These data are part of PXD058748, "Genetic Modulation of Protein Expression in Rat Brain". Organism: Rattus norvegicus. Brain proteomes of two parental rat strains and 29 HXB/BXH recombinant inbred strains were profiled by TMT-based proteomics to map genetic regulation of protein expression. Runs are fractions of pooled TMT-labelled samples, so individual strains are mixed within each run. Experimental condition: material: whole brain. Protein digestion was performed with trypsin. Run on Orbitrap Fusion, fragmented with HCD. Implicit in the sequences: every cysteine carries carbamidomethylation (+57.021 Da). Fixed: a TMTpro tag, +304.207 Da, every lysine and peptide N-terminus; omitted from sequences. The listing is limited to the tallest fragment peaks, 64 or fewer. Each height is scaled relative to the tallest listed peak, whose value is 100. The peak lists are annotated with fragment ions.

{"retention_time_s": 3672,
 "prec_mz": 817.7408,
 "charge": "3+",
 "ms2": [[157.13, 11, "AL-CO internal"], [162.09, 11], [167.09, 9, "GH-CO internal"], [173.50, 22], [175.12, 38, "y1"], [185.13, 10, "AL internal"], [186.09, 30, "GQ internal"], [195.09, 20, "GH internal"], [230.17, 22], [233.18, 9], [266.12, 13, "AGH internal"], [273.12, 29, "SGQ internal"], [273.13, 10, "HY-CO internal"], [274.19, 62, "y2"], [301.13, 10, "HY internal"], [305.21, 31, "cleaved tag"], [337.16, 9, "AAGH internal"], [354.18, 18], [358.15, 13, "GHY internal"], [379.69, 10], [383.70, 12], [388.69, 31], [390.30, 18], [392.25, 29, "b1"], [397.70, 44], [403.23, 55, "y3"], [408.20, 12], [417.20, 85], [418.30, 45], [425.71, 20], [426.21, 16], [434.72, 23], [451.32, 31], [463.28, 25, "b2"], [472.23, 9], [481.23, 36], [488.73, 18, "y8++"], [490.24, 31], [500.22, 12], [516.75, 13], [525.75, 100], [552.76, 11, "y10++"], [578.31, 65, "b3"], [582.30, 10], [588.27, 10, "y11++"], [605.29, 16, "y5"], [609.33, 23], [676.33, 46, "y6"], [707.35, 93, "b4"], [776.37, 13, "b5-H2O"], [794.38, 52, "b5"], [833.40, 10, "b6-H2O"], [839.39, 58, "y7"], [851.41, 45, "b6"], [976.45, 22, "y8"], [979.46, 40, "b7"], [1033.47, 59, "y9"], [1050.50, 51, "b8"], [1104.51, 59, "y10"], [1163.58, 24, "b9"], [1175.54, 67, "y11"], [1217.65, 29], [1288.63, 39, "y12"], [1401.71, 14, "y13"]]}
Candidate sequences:
  SADESGQALLAAGHYASDEVR (0.99)
Mods: only the fixed ones
Precursor mass error: +0.3 ppm
Intensity explained: 64%
Backbone bonds with an ion: 19 of 20
Observed mass: 2450.201 Da
Order not fixed by the main ion series: S17-D18